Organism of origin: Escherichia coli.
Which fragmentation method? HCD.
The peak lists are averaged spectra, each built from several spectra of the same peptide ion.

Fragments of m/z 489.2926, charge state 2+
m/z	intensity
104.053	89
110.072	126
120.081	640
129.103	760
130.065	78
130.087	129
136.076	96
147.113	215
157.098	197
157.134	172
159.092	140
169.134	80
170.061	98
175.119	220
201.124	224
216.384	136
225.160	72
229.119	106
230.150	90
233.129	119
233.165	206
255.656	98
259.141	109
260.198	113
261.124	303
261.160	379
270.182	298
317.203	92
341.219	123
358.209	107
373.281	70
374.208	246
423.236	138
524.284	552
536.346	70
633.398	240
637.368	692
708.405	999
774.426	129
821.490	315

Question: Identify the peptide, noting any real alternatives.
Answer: GVIAITFTR (99%)

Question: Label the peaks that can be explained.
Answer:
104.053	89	?
110.072	126	?
120.081	640	imm. F
129.103	760	a2
130.065	78	?
130.087	129	?
136.076	96	?
147.113	215	?
157.098	197	b2
157.134	172	?
159.092	140	?
169.134	80	?
170.061	98	?
175.119	220	y1
201.124	224	?
216.384	136	?
225.160	72	?
229.119	106	?
230.150	90	?
233.129	119	?
233.165	206	?
255.656	98	?
259.141	109	y2-NH3
260.198	113	?
261.124	303	?
261.160	379	?
270.182	298	b3
317.203	92	?
341.219	123	b4
358.209	107	?
373.281	70	?
374.208	246	?
423.236	138	y3
524.284	552	y4
536.346	70	?
633.398	240	?
637.368	692	y5
708.405	999	y6
774.426	129	?
821.490	315	y7

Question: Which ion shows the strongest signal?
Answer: m/z 708.405, ion y6, the last 6 residues (AITFTR), charge 1+.

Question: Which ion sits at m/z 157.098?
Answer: The annotation at m/z 157.098 is b2, which stands for the first 2 residues (GV), charge 1+.

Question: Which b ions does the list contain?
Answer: b2, b3 and b4.